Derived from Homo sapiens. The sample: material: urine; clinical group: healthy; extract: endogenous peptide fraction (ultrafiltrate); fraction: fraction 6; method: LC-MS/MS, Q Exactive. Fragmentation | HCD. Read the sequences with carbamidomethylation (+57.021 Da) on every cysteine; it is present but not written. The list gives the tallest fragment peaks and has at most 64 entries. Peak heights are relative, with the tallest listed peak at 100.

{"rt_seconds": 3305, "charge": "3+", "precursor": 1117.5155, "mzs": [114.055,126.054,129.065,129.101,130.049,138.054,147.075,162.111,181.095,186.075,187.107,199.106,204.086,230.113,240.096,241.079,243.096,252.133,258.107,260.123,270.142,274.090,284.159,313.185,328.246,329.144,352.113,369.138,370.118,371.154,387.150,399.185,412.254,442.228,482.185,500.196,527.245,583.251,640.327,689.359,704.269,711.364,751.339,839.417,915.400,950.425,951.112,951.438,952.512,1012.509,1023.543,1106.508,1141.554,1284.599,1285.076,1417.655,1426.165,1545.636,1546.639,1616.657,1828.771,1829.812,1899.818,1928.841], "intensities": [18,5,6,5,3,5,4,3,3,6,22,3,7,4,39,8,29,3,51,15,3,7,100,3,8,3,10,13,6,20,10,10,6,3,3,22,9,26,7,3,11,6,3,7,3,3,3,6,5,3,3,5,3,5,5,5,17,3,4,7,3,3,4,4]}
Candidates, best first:
- (ac)-AEQEPTAEQLAQIAAENEEDEHSVNYKPPA, 90%
Modified residues: acetylation on the N-terminus | Theoretical neutral mass: 3349.5222 Da | Precursor error: +0.7 ppm | Explained intensity: 68% | Source protein: Rho GDP-dissociation inhibitor 1 (ARHGDIA, P52565) | Order taken from the database: P5-L10, A11-I13, A15-D20, H22-V24, N25-Y26, P29-A30
What each peak is: y3 (284.159), int. EQ (258.107), int. EQ-H2O (240.096), b2 (243.096), b4 (500.196), y2 (187.107), b3 (371.154), b1 (114.055), y26++ (1426.165), int. EQE-H2O (369.138), int. EQE (387.150), int. EPTA (399.185), int. PTAEQ (527.245), int. PTAEQL (640.327), y4 (412.254), y20++ (1106.508), y26-NH3++ (1417.655), y17 (1899.818), int. EQ-CO (230.113), y6 (689.359), y17++ (950.425), int. PT (199.106), y16 (1828.771), int. QLA (313.185), y10 (1141.554), int. PT-H2O (181.095), b4-H2O (482.185), int. AEQL (442.228), int. AEQ (329.144), int. PTA (270.142), y9 (1012.509), int. PTA-H2O (252.133)